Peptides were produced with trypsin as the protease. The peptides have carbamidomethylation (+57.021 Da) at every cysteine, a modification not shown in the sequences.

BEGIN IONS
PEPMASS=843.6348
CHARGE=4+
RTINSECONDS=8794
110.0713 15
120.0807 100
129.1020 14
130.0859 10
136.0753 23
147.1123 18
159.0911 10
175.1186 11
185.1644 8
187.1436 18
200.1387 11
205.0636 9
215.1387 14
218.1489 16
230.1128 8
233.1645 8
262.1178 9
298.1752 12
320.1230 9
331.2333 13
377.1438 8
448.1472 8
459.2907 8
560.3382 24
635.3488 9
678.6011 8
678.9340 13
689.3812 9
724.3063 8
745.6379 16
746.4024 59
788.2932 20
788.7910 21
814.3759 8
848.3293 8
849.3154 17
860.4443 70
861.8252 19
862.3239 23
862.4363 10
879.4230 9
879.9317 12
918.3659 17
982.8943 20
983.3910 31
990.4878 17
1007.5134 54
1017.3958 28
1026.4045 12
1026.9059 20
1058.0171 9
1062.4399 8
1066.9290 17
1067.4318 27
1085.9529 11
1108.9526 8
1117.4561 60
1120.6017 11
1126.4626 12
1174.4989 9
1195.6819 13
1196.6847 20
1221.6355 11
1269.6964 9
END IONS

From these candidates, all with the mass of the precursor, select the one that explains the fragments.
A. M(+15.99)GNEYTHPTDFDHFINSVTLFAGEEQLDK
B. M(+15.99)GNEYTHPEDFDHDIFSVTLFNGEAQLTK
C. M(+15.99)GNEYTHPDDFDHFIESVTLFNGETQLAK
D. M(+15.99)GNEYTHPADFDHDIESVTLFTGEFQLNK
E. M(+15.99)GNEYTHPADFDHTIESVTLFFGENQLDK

C, sequence M(+15.99)GNEYTHPDDFDHFIESVTLFNGETQLAK. Tally of matched b and y ions: 4 for A, 14 for B, 20 for C, 5 for D and 5 for E.

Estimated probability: 0.99
Interpreted peaks:
H immonium	110.0713
F immonium	120.0807
y1-H2O	129.1020
y1-NH3	130.0859
Y immonium	136.0753
y1	147.1123
internal TL-CO	187.1436
y2-H2O	200.1387
b2	205.0636
internal TL	215.1387
y2	218.1489
internal TQ	230.1128
internal FN	262.1178
y3	331.2333
b4	448.1472
y4	459.2907
y5	560.3382
y6	689.3812
y7	746.4024
b13^2	788.2932
b13^2 iso1	788.7910
b7	849.3154
y8	860.4443
b14^2	861.8252
b14^2 iso1	862.3239
b15^2	918.3659
b16^2	982.8943
b16^2 iso1	983.3910
y9-NH3	990.4878
y9	1007.5134
b17-H2O^2	1017.3958
b17^2	1026.4045
b17^2 iso1	1026.9059
b18-H2O^2	1066.9290
b18-NH3^2	1067.4318
b19-H2O^2	1117.4561
y10	1120.6017
b19^2	1126.4626
b20-NH3^2	1174.4989
y11	1221.6355